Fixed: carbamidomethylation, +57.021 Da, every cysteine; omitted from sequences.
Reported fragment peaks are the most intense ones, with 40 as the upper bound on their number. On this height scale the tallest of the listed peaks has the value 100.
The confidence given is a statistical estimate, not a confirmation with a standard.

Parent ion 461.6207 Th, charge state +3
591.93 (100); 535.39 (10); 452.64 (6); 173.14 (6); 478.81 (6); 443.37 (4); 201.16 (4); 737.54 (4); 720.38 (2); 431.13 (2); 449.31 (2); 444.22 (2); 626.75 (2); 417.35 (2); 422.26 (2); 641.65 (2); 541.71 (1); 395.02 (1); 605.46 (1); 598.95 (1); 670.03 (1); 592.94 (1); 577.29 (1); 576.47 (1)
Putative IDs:
1) TVLILVNAQQRK (firm)
Formula: C61H111N19O17
Calculated monoisotopic mass: 1381.8405 Da
Matched intensity: 78%
Backbone bonds with an ion: 4 of 11
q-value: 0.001
Source protein: Transcriptional regulator SarA (sarA, A6QES8)
Protein positions: 91-102
Protein's organism: Staphylococcus aureus
Residues whose order the peaks leave open: T1-V2, L5-Q9, Q10-K12
Assigned peaks:
431.13,y(3)
478.81,y(8) 2+
535.39,y(9) 2+
591.93,y(10) 2+
201.16,b(2)
173.14,a(2)

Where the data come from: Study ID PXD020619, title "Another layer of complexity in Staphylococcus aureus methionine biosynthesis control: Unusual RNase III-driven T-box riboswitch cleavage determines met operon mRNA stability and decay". Sample organism: Staphylococcus aureus subsp. aureus str. Newman. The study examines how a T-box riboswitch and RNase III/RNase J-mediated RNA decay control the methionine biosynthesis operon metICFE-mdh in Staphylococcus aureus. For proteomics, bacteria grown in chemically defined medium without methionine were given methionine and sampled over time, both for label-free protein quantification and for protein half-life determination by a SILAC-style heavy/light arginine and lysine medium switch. Sample details: strain: Newman; material: cells; medium: chemically defined medium without methionine; treatment: methionine addition after methionine deprivation; dose: 10 mM methionine. The proteins were cleaved with trypsin. Fragment tolerance: 0.5 m/z.